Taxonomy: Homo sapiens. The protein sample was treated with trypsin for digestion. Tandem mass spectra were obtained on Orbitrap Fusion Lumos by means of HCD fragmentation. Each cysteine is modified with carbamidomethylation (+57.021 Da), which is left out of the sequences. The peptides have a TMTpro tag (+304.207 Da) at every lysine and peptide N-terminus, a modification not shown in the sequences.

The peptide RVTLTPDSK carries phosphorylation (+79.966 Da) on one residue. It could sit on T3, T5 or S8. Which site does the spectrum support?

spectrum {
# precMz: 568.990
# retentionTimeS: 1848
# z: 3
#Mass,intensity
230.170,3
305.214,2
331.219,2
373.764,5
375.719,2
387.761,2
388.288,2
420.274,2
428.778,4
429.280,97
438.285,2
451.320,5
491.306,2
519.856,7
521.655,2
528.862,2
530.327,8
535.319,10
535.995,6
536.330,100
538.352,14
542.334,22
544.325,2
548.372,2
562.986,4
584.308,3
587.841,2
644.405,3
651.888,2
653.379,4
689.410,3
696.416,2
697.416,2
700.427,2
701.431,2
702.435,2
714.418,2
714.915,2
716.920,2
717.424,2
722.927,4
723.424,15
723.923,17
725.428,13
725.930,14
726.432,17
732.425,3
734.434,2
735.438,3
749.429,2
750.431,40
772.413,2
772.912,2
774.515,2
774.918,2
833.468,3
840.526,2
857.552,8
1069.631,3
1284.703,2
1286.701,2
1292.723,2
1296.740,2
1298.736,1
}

Supporting ion data: b_3++ at 331.219, b_4++ at 387.761 and b_4 at 774.515. Fit: T5, not T3. The ion evidence from y_2 at 538.352, y_3 at 653.379 and y_4 at 750.431 matches a modified T5 and not a modification on S8. site: T5 | peptide: RVTLT[Phospho]PDSK.

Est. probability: 99%
Labelled peaks: [(451.320, "y_1"), (538.352, "y_2"), (653.379, "y_3"), (750.431, "y_4"), (375.719, "y_4++"), (331.219, "b_3++"), (774.515, "b_4"), (387.761, "b_4++"), (584.308, "b_7++"), (732.425, "y_4-H2O"), (833.468, "y_5-H3PO4"), (644.405, "b_3-NH3"), (857.552, "b_5-H3PO4"), (429.280, "b_5-H3PO4++"), (1069.631, "b_7-H3PO4"), (535.319, "b_7-H3PO4++"), (536.330, "precursor-H3PO4+++"), (562.986, "precursor-H2O+++"), (305.214, "cleaved tag")]